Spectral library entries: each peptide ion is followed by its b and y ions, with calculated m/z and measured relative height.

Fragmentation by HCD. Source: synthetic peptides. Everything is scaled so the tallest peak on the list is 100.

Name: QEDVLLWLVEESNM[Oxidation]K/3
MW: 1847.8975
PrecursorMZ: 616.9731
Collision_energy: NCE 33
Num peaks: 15
147.113 26 y1
294.148 15 y2
373.135 13 b3
408.191 17 y3
426.692 7 y7^2+
472.204 14 b4
495.223 26 y4
585.288 21 b5
624.266 37 y5
698.372 52 b6
753.308 100 y6
852.377 76 y7
884.451 42 b7
965.461 16 y8
997.535 9 b8

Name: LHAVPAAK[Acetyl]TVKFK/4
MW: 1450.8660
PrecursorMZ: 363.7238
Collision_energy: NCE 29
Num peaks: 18
147.113 14 y1
251.150 47 b2
259.658 4 b5^2+
294.181 23 y2
322.187 100 b3
344.546 15 y9^3+
396.753 21 y6^2+
421.256 64 b4
422.276 20 y3
432.271 28 y7^2+
467.790 22 y8^2+
516.316 11 y9^2+
521.345 10 y4
589.346 2 b6
622.392 33 y5
792.498 11 y6
863.535 6 y7
934.572 4 y8

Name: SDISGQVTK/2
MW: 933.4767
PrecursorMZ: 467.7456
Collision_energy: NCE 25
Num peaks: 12
147.113 7 y1
203.066 26 b2
248.160 7 y2
316.150 12 b3
347.229 3 y3
366.716 16 y7^2+
403.182 5 b4
475.287 1 y4
532.309 30 y5
619.341 100 y6
732.425 45 y7
847.452 4 y8

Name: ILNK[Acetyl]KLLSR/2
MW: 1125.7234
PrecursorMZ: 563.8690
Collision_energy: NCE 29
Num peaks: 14
175.119 37 y1
227.175 35 b2
262.151 11 y2
341.218 7 b3
375.235 12 y3
393.763 9 y6^2+
450.785 100 y7^2+
488.319 42 y4
507.327 97 y8^2+
511.324 11 b4
616.414 44 y5
752.503 11 b6
786.520 26 y6
900.562 89 y7

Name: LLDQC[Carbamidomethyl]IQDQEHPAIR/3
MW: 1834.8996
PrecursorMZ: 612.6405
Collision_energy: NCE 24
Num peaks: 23
175.119 3 y1
227.175 23 b2
297.180 2 y5^2+
342.202 7 b3
425.730 1 y7^2+
456.293 12 y4
470.261 2 b4
483.244 5 y8^2+
547.273 13 y9^2+
593.352 3 y5
603.815 19 y10^2+
630.292 2 b5
683.830 30 y11^2+
722.394 2 y6
739.341 10 b12^2+
743.376 2 b6
747.860 14 y12^2+
805.373 100 y13^2+
850.453 2 y7
861.915 14 y14^2+
871.434 1 b7
965.480 2 y8
1093.538 2 y9

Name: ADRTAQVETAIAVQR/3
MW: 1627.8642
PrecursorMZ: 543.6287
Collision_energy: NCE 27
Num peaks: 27
175.119 7 y1
293.687 10 y5^2+
303.178 10 y2
322.162 14 b6^2+
329.206 1 y6^2+
343.172 2 b3
371.696 15 b7^2+
379.730 5 y7^2+
402.246 42 y3
436.217 15 b8^2+
444.220 2 b4
473.283 100 y4
486.741 23 b9^2+
515.257 8 b5
522.259 14 b10^2+
578.801 4 b11^2+
586.367 78 y5
614.320 3 b12^2+
643.316 43 b6
657.404 33 y6
742.384 27 b7
758.452 49 y7
871.427 19 b8
887.495 13 y8
972.474 6 b9
986.563 3 y9
1043.512 19 b10

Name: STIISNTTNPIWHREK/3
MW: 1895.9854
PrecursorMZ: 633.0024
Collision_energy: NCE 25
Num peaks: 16
147.113 1 y1
189.087 15 b2
285.161 6 y4^2+
302.171 16 b3
415.255 6 b4
502.287 2 b5
569.315 2 y4
590.815 4 y9^2+
641.339 7 y10^2+
698.360 15 y11^2+
733.375 10 b13^2+
741.876 100 y12^2+
755.395 3 y5
798.418 87 y13^2+
854.960 34 y14^2+
965.532 3 y7

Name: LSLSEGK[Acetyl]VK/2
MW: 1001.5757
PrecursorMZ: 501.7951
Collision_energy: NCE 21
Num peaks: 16
147.113 8 y1
201.123 64 b2
246.181 5 y2
314.207 7 b3
401.239 11 b4
401.737 58 y7^2+
416.287 2 y3
445.253 10 y8^2+
473.308 30 y4
530.282 5 b5
602.351 31 y5
689.383 100 y6
757.409 2 b7
802.467 85 y7
856.477 5 b8
889.499 46 y8

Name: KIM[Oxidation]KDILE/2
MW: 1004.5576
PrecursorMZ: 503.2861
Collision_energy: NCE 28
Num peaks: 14
148.060 75 y1
242.186 11 b2
261.145 73 y2
316.675 5 b5^2+
373.217 51 b6^2+
374.229 5 y3
389.222 23 b3
429.760 100 b7^2+
517.317 10 b4
632.344 18 b5
745.428 97 b6
764.386 35 y6
858.512 44 b7
877.470 35 y7

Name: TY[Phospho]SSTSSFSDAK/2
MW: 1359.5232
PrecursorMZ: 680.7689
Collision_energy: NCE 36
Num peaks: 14
147.113 18 y1
218.150 40 y2
333.177 17 y3
345.085 100 b2
420.209 34 y4
432.117 23 b3
519.149 3 b4
567.277 20 y5
654.309 23 y6
741.341 32 y7
842.389 23 y8
929.421 24 y9
1016.453 60 y10
1259.483 5 y11

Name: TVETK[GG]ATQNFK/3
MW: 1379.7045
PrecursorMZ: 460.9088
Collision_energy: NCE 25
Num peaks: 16
147.113 21 y1
201.123 99 b2
294.181 15 y2
319.169 6 y5^2+
330.166 7 b3
337.179 4 b5^2+
408.224 28 y3
475.756 43 y7^2+
526.280 64 y8^2+
536.283 36 y4
544.273 21 b9^2+
590.801 78 y9^2+
637.330 86 y5
640.336 24 y10^2+
708.367 100 y6
950.505 13 y7

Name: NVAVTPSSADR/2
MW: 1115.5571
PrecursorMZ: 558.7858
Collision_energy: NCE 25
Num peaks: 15
175.119 4 y1
214.119 78 b2
268.127 3 y5^2+
285.156 66 b3
316.654 3 y6^2+
367.177 5 y7^2+
384.224 23 b4
452.230 2 y9^2+
485.272 12 b5
501.764 1 y10^2+
535.247 2 y5
632.300 59 y6
733.348 75 y7
832.416 46 y8
903.453 100 y9

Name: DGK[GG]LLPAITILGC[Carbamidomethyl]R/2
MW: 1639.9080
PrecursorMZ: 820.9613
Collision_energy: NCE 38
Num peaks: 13
175.119 5 y1
392.171 3 y3
415.194 22 b3
505.255 4 y4
528.278 17 b4
618.339 3 y5
641.362 6 b5
719.387 6 y6
832.471 3 y7
903.508 3 y8
1000.561 100 y9
1113.645 23 y10
1226.729 15 y11